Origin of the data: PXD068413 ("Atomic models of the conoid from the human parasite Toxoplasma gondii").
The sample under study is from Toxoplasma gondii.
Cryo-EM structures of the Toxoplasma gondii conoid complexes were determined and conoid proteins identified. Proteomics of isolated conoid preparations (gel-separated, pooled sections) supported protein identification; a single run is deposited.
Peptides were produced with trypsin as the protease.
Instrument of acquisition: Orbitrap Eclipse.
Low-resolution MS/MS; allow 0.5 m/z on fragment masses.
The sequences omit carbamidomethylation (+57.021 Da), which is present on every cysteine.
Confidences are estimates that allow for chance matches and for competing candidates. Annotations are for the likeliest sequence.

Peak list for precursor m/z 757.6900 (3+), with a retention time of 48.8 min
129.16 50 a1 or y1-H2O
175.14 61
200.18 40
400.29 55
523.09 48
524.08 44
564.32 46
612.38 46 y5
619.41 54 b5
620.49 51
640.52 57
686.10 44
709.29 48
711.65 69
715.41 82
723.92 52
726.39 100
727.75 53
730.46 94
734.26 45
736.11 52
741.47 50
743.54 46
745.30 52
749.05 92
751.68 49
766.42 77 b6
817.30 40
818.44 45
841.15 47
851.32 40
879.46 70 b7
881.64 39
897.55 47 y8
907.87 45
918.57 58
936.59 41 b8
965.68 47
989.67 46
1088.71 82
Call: RFEADFLGGSM[+15.9949]M[+15.9949]GEVTQHVK
P(correct): 90%
PTMs: oxidation on M11 and oxidation on M12
Chemical formula: C97H151N27O32S2
Monoisotopic mass: 2270.0460 Da
Precursor error: +1.0 ppm
From protein: Arginyl-tRNA synthetase (TGME49_270690, S8GIW4)
Protein positions: 929-948
Species: Toxoplasma gondii